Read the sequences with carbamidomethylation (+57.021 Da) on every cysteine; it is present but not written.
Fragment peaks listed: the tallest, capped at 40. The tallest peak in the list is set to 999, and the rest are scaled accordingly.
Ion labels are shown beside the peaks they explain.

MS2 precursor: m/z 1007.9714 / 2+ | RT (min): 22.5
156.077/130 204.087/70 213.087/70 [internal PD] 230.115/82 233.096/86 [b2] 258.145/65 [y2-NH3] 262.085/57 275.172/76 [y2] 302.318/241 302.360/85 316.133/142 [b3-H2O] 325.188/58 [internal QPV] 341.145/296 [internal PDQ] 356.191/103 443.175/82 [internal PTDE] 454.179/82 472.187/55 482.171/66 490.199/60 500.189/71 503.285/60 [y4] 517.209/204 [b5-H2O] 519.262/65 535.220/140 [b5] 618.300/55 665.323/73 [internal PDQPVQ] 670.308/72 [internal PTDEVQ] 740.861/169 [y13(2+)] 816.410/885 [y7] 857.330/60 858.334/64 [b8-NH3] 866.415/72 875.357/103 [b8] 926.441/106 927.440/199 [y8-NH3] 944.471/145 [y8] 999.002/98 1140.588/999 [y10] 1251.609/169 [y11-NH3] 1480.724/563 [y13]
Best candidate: MTTSNPDQPVQPTDEVQK
Confidence in the match: 0.90
Formula: C83H135N23O33S
Calculated mass: 2013.9313 Da
Precursor error: -1.5 ppm
Matched intensity: 75%
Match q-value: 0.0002
Measured neutral mass: 2013.928 Da

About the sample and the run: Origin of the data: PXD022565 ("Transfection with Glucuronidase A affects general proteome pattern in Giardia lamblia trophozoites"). The biological material was derived from Giardia duodenalis assemblage B. Conditions of this sample: strain: WBC6; material: trophozoites; genotype: wild type (untransfected); medium: modified TYI-S-33. Proteolytic enzyme: trypsin. MS2 spectra: HCD, acquired on Q Exactive HF.